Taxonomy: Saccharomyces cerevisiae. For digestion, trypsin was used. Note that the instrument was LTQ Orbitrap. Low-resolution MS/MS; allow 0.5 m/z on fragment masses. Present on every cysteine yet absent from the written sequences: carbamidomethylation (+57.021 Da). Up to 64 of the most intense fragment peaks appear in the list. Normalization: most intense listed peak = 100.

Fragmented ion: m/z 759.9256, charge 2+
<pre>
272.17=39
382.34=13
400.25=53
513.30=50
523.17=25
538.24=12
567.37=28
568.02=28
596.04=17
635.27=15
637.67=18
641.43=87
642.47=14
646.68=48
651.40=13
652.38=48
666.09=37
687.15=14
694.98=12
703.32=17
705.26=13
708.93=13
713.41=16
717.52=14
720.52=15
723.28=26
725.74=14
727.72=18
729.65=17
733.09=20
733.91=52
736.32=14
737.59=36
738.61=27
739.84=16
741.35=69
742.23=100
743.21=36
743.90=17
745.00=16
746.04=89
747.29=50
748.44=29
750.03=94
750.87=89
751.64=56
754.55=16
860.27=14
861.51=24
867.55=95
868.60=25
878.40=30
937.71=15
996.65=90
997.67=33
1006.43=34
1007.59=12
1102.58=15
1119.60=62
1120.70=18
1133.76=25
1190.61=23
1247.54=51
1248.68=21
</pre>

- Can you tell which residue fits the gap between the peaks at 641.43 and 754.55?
  Peak-to-peak difference 113.12; matches leucine or isoleucine (L/I), residue mass 113.08.

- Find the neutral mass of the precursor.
  In daltons, 1517.837, from (m/z − 1.00728) × 2.

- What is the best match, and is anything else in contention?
  LNTGHEILQIQPR
Confidence: 0.99

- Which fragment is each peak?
  272.17,y2
382.34,y3-H2O
400.25,y3
513.30,y4
523.17,b5
567.37,y9++
596.04,y10++
635.27,b6-NH3
641.43,y5
642.47,y5 13C
646.68,y11++
652.38,b6
703.32,y12++
747.29,b7-H2O
748.44,b7-H2O 13C
754.55,y6
861.51,b8-NH3
867.55,y7
868.60,y7 13C
878.40,b8
996.65,y8
997.67,y8 13C
1006.43,b9
1007.59,b9 13C
1102.58,b10-NH3
1119.60,b10
1120.70,b10 13C
1133.76,y9
1190.61,y10
1247.54,b11
1248.68,b11 13C